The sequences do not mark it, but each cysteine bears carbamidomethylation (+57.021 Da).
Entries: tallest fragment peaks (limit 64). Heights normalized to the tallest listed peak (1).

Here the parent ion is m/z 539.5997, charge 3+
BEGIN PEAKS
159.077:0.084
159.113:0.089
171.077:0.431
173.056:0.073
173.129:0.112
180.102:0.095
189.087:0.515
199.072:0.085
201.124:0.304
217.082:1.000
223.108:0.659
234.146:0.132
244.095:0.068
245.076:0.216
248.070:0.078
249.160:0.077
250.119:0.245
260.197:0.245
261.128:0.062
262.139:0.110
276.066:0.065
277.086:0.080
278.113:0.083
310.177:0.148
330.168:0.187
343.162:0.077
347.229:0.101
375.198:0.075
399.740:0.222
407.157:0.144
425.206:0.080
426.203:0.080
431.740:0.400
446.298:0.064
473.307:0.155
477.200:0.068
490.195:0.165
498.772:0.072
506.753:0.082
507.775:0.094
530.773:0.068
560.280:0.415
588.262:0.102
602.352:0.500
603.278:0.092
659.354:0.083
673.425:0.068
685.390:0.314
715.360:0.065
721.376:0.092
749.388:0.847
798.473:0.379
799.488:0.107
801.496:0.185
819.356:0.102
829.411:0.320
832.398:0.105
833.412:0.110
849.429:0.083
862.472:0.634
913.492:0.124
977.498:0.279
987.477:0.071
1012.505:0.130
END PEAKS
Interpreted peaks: 721.376 is y6 | 849.429 is y7 | 1012.505 is y8 | 506.753 is y8++ | 278.113 is b2 | 832.398 is y7-NH3 | 588.262 is b5-NH3 | 250.119 is a2
Possible identities:
#1 NYVDIYQEETSKK, probability 0.90
Chemical formula: C71H109N17O26
Error: +2.7 ppm
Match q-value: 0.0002
Neutral mass: 1615.777 Da
Stretches of unproven order: N1-Y2, V3-I5, E8-K13
Likely interfering peptide: TDLM(ox)ENVIK [z=2] - 217.082 is b2 | 260.197 is y2 | 330.168 is b3 | 473.307 is y4 | 477.200 is b4 | 602.352 is y5 | 749.388 is y6 | 819.356 is b7 | 862.472 is y7 | 977.498 is y8

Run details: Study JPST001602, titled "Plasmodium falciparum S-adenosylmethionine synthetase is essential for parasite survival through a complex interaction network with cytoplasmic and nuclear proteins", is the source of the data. Recorded for this sample: organism: Plasmodium falciparum; strain: NF54; extract: streptavidin pull-down of biotinylated proteins; method: nanoLC-MS/MS Orbitrap Exploris 480 DDA positive mode. enzyme=trypsin. Fragmented using HCD.